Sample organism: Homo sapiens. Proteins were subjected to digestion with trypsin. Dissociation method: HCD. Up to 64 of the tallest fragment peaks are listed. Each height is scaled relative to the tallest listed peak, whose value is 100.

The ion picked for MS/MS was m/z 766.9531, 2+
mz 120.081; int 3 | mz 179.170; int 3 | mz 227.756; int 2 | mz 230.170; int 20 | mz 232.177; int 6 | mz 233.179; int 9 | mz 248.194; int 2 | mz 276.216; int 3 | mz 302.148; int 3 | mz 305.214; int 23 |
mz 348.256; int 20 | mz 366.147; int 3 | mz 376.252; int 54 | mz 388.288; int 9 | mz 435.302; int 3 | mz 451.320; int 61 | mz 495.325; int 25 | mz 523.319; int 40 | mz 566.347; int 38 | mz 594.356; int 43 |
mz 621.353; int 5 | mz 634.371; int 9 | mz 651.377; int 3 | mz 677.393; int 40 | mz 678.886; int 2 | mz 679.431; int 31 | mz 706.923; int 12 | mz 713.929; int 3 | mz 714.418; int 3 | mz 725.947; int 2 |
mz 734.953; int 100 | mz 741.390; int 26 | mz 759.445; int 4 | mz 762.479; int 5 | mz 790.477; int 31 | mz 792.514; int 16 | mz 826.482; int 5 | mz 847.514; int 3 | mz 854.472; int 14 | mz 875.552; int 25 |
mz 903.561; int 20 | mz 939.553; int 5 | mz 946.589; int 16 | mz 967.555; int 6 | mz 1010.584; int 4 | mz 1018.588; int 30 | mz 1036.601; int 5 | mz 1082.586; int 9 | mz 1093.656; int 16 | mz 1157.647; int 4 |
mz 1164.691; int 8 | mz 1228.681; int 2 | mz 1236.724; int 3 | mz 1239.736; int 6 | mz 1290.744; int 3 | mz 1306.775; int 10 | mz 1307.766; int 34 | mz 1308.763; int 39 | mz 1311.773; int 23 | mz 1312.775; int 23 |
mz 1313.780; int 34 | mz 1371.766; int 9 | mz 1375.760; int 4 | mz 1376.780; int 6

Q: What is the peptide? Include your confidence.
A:
- [+304.2071]-AFAM[+15.9949]IIDK[+304.2071]: 0.99

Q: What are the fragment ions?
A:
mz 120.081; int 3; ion imm(F) | mz 179.170; int 3; ion ? | mz 227.756; int 2; ion ? | mz 230.170; int 20; ion ? | mz 232.177; int 6; ion ? | mz 233.179; int 9; ion ? | mz 248.194; int 2; ion ? | mz 276.216; int 3; ion ? | mz 302.148; int 3; ion ? | mz 305.214; int 23; ion intact tag |
mz 348.256; int 20; ion a1 | mz 366.147; int 3; ion int(FAM[+15.9949]) | mz 376.252; int 54; ion b1 | mz 388.288; int 9; ion ? | mz 435.302; int 3; ion ? | mz 451.320; int 61; ion y1 | mz 495.325; int 25; ion a2 | mz 523.319; int 40; ion b2 | mz 566.347; int 38; ion y2 | mz 594.356; int 43; ion b3 |
mz 621.353; int 5; ion ? | mz 634.371; int 9; ion ? | mz 651.377; int 3; ion ? | mz 677.393; int 40; ion b4-CH4SO | mz 678.886; int 2; ion ? | mz 679.431; int 31; ion y3 | mz 706.923; int 12; ion ? | mz 713.929; int 3; ion ? | mz 714.418; int 3; ion ? | mz 725.947; int 2; ion ? |
mz 734.953; int 100; ion precursor-CH4SO^2 | mz 741.390; int 26; ion b4 | mz 759.445; int 4; ion ? | mz 762.479; int 5; ion ? | mz 790.477; int 31; ion b5-CH4SO | mz 792.514; int 16; ion y4 | mz 826.482; int 5; ion a5 | mz 847.514; int 3; ion ? | mz 854.472; int 14; ion b5 | mz 875.552; int 25; ion y5-CH4SO |
mz 903.561; int 20; ion b6-CH4SO | mz 939.553; int 5; ion y5 | mz 946.589; int 16; ion y6-CH4SO | mz 967.555; int 6; ion b6 | mz 1010.584; int 4; ion y6 | mz 1018.588; int 30; ion b7-CH4SO | mz 1036.601; int 5; ion ? | mz 1082.586; int 9; ion b7 | mz 1093.656; int 16; ion y7-CH4SO | mz 1157.647; int 4; ion y7 |
mz 1164.691; int 8; ion ? | mz 1228.681; int 2; ion ? | mz 1236.724; int 3; ion ? | mz 1239.736; int 6; ion ? | mz 1290.744; int 3; ion ? | mz 1306.775; int 10; ion ? | mz 1307.766; int 34; ion ? | mz 1308.763; int 39; ion ? | mz 1311.773; int 23; ion ? | mz 1312.775; int 23; ion ? |
mz 1313.780; int 34; ion ? | mz 1371.766; int 9; ion ? | mz 1375.760; int 4; ion ? | mz 1376.780; int 6; ion ?